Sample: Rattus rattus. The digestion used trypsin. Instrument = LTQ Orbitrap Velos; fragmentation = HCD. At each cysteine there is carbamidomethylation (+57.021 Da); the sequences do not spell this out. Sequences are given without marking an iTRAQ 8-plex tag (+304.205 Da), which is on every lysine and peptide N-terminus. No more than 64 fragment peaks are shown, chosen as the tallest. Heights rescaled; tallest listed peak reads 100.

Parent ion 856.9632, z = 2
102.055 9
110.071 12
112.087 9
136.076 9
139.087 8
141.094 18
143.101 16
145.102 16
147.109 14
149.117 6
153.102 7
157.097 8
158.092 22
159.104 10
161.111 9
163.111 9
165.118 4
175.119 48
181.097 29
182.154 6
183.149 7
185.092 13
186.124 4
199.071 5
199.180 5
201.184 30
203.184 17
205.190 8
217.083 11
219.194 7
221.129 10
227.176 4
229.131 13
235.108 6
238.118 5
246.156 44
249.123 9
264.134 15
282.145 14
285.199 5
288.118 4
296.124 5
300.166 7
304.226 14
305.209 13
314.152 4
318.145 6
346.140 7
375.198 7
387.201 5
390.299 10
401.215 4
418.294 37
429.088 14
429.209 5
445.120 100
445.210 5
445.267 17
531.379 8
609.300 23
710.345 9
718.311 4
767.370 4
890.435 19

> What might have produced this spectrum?
IILDPM(ox)TFSEAR [99%]

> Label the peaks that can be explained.
175.12: y1, 246.16: y2, 375.20: y3, 609.30: y5, 710.35: y6, 418.29: b1, 531.38: b2, 158.09: y1-17, 229.13: y2-17, 445.21: y4-17, 890.44: y8-64, 390.30: a1, 288.12: int. SEA, 346.14: int. PM(ox)T, 102.06: immonium E, 112.09: immonium R-17, 305.21: intact tag

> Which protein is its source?
Catenin alpha-2 (Ctnna2, A0ABK0LFY4, Rattus norvegicus), residues 300 to 311; it is shared, with other genes numbering 1.

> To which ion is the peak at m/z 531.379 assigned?
The ion b2 accounts for m/z 531.379: the first 2 residues (II), charge 1+.